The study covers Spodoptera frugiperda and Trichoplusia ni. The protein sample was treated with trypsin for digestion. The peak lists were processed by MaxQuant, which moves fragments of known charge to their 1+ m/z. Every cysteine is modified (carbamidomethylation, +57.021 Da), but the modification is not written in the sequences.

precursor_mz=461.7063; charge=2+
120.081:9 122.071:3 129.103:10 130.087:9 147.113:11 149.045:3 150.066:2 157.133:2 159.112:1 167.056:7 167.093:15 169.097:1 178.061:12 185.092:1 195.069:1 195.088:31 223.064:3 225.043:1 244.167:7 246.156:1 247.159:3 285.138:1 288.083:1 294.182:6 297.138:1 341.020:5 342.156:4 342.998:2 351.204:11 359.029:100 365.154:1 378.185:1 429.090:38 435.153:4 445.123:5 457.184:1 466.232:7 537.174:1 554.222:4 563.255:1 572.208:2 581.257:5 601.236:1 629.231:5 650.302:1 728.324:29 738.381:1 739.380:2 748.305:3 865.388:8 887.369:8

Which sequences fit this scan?
1. GHFDN[Deamidated]GFK, probability 99%

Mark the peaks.
147.113 y1, 294.182 y2, 351.204 y3, 466.232 y4, 581.257 y5, 728.324 y6, 865.388 y7, 195.088 b2, 342.156 b3, 457.184 b4, 572.208 b5, 629.231 b6, 129.103 y1-H2O, 130.087 y1-NH3, 167.093 a2, 601.236 a6, 288.083 internal DN[Deamidated]G, 435.153 internal FDN[Deamidated]G, 120.081 F immonium

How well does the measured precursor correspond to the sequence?
A theoretical m/z of 461.7063 puts the error at 0.0 ppm.

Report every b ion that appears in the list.
b2, b3, b4, b5 and b6.

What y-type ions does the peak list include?
y1, y2, y3, y4, y5, y6 and y7.

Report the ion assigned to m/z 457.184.
m/z: 457.184 | Ion: b4 | Description: the first 4 residues (GHFD), charge 1+